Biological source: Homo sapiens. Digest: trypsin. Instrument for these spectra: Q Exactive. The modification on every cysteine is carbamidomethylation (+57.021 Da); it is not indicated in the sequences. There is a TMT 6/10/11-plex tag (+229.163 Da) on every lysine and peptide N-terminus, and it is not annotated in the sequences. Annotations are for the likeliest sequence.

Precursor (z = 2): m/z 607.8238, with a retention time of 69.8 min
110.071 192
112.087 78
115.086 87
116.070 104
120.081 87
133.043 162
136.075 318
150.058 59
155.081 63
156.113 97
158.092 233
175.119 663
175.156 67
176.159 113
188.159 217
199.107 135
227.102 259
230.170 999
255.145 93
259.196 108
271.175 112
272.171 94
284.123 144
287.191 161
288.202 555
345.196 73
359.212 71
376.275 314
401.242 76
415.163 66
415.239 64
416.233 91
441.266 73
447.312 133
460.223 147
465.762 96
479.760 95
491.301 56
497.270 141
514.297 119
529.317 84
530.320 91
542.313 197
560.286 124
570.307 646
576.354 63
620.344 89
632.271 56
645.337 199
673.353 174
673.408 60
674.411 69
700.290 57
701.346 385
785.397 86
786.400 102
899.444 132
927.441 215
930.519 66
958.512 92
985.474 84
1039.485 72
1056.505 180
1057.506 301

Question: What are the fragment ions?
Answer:
- immonium R-17, 112.087
- y1-17, 158.092
- y1, 175.119
- tag ion, 230.170
- a1, 259.196
- y2-17, 271.175
- PGE internal, 284.123
- b1, 287.191
- y2, 288.202
- PGEM internal, 415.163
- b3, 441.266
- y4-17, 497.270
- y4, 514.297
- a4, 542.313
- b4, 570.307
- y5, 645.337
- a5, 673.353
- b5, 701.346
- a7, 899.444
- b7, 927.441

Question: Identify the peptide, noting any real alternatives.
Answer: GPGEMPEIR (99%)

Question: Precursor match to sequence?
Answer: Theoretical m/z 607.8237; mass error +0.2 ppm.

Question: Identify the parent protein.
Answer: Midasin (MDN1, Q9NU22), residues 5547 to 5555.

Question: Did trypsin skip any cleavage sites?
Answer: Missed cleavages: none.